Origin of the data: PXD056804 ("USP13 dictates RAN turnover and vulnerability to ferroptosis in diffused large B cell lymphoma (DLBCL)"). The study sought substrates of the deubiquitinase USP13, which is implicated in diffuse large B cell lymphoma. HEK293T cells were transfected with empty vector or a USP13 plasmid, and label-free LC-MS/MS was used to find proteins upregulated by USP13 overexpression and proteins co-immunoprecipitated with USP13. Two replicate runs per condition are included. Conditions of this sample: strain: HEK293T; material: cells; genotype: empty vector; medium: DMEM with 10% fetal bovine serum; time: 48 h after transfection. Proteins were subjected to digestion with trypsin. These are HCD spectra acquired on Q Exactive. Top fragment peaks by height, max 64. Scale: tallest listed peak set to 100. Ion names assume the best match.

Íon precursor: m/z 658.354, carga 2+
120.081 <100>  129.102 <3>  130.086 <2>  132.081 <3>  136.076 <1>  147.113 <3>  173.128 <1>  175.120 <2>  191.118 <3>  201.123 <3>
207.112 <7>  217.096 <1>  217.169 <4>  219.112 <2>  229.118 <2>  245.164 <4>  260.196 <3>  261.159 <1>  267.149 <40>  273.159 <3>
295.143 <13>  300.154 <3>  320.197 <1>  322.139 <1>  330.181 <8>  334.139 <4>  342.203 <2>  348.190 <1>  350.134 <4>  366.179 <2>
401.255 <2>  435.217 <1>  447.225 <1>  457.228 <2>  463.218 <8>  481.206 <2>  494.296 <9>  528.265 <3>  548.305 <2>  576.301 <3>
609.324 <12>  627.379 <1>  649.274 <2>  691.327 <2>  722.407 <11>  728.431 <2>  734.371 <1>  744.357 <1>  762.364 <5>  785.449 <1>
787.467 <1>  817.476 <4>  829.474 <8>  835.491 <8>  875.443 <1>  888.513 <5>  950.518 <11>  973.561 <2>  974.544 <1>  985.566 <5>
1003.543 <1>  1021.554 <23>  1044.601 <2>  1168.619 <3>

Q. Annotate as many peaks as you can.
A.
494.296	y4
609.324	y5 +D
722.407	y6 +L
835.491	y7 +L
950.518	y8 +D
1021.554	y9 +A
1168.619	y10 +F
295.143	b2 +FF
366.179	b3 +A
481.206	b4 +D
201.123	y2-17
817.476	y7-18
1003.543	y9-18
267.149	a2
191.118	int. FA-28
219.112	int. FA
229.118	int. DL
300.154	int. ADL
334.139	int. FAD
342.203	int. DLL
447.225	int. FADL
457.228	int. DLLD
120.081	Imm-F
136.076	Imm-Y

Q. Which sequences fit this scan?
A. FFADLLDYIKA (0.99)

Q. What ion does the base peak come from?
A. The ion Imm-F accounts for m/z 120.081: the immonium ion of phenylalanine.

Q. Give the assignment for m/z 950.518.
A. It is y8 at m/z 950.518: the last 8 residues (DLLDYIKA), charge 1+.

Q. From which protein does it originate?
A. Hypoxanthine-guanine phosphoribosyltransferase (HPRT1, P00492), residues 74 to 84.

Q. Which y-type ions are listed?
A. y4, y5, y6, y7, y8, y9 and y10.